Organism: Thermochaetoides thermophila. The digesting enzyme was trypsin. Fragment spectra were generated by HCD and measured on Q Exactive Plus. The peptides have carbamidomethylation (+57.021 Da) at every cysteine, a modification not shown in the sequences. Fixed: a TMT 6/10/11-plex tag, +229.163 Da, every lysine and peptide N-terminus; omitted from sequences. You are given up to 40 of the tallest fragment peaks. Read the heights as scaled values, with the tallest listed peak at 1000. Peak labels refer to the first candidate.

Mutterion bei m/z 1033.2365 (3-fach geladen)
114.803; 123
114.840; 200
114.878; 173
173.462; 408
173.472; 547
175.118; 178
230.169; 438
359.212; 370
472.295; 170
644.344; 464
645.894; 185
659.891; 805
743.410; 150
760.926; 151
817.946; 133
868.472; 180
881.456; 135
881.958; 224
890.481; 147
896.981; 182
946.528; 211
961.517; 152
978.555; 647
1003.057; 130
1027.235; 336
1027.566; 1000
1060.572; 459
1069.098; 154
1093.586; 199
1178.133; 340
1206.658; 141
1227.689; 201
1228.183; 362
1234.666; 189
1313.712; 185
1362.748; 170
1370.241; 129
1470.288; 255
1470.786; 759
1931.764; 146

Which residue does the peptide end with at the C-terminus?
It is arginine (R).

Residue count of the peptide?
A total of 23 residues.

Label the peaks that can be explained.
| m/z | ion |
|---|---|
| 175.118 | y1 +R |
| 978.555 | y8 |
| 1093.586 | y9 +D |
| 1206.658 | y10 +L |
| 1362.748 | y12 +GV |
| 1069.098 | y16^2 |
| 1227.689 | y19^2 +VFA |
| 1313.712 | y21^2 +GD |
| 1370.241 | y22^2 +I |
| 359.212 | b1 +E |
| 472.295 | b2 +I |
| 644.344 | b4 +GD |
| 743.410 | b5 +V |
| 890.481 | b6 +F |
| 961.517 | b7 +A |
| 659.891 | b8^2 +K |
| 760.926 | b9^2 +W[Oxidation] |
| 817.946 | b10^2 +N |
| 868.472 | b11^2 +T |
| 896.981 | b12^2 +G |
| 1003.057 | b14^2 +VL |
| 1060.572 | b15^2 +D |
| 881.456 | y15-H2O^2 |
| 881.958 | y15-NH3^2 |
| 1027.235 | precursor-H2O^3 |
| 1027.566 | precursor-NH3^3 |
| 230.169 | whole tag |
| 1228.183 | y19^2+i |

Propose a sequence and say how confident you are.
1. EIGDVFAKW[Oxidation]NTGVLDSFLIEITR (probable, 90%)